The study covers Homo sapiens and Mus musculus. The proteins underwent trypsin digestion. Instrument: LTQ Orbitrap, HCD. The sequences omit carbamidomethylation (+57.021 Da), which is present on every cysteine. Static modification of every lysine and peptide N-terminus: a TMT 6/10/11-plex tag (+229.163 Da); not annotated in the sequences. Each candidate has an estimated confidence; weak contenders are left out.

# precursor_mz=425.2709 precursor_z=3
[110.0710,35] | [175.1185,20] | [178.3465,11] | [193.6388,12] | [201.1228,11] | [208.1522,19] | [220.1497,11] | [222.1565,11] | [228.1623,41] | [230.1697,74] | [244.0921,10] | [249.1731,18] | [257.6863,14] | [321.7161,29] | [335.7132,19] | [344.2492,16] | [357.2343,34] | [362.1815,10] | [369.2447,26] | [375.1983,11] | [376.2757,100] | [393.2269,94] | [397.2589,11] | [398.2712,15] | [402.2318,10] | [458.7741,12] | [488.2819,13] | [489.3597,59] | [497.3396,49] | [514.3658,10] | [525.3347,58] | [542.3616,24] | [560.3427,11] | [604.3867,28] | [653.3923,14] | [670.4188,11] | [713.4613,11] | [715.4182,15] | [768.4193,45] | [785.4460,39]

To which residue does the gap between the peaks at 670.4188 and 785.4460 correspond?
With a residue mass of 115.0269, aspartate (D) matches the gap of 115.0272.

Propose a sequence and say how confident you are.
RGVQDLK
Confidence: secure, 99%
Also possible: none found

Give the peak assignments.
376.28,y1
393.23,b5^2
230.17,whole tag
489.36,y2
525.33,b3-NH3
768.42,b5-NH3
785.45,b5
604.39,y3
542.36,b3
335.71,b4^2
715.42,y4-NH3
653.39,b4-NH3
193.64,b1^2
670.42,b4
244.09,int QD
514.37,a3

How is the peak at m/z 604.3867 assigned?
m/z 604.3867 is labelled y3, which refers to the last 3 residues (DLK), charge 1+.

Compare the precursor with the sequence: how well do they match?
Using the theoretical m/z of 425.2713, one obtains an error of -0.9 ppm.

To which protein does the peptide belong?
Leukemia inhibitory factor receptor (Lifr, P42703, Mus musculus), residues 46 to 52.